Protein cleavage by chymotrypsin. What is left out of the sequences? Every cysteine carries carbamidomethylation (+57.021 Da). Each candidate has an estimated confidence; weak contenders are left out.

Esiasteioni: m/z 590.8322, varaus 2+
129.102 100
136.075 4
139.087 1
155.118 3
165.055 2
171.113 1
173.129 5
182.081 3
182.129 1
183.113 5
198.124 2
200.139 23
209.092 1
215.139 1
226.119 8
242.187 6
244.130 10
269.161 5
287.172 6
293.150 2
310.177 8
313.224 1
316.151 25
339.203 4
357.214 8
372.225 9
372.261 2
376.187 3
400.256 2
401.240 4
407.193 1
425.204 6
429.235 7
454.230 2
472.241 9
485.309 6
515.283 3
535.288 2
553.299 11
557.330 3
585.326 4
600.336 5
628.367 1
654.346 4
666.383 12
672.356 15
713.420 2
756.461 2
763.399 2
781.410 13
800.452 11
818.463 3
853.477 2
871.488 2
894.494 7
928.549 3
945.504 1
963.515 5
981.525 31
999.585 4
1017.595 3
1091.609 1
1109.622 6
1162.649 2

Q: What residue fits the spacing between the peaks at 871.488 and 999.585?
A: The gap comes to 128.097. The residue that fits is lysine (K), residue mass 128.095.

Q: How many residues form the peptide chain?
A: Residue count: 10.

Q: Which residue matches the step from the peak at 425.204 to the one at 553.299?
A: A residue mass of 128.095, that of lysine (K), matches the observed gap of 128.095.

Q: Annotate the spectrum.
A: y1+ +Y = 182.081, y2+ +K = 310.177, y3+ +D = 425.204, y4+ +K = 553.299, y5+ +L = 666.383, y6+ +D = 781.410, y7+ +I = 894.494, y8+ +S = 981.525, y9+ +K = 1109.622, b2+ +AK = 200.139, b3+ +S = 287.172, b4+ +I = 400.256, b5+ +D = 515.283, b6+ +L = 628.367, b7+ +K = 756.461, b8+ +D = 871.488, b9+ +K = 999.585, y2-NH3+ = 293.150, y3-H2O+ = 407.193, y4-H2O+ = 535.288, y6-H2O+ = 763.399, y8-H2O+ = 963.515, y9-H2O+ = 1091.609, b2-H2O+ = 182.129, b2-NH3+ = 183.113, b3-H2O+ = 269.161, b8-H2O+ = 853.477, a4+ = 372.261, int(SID) = 316.151, int(DLK) = 357.214, int(KDK) = 372.225, int(SIDL) = 429.235, int(DLKD) = 472.241, int(LKDK) = 485.309, imm Y = 136.075

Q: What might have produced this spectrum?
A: AKSIDLKDKY
Confidence in the match: 99%

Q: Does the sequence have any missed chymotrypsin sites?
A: missed=1; after L6.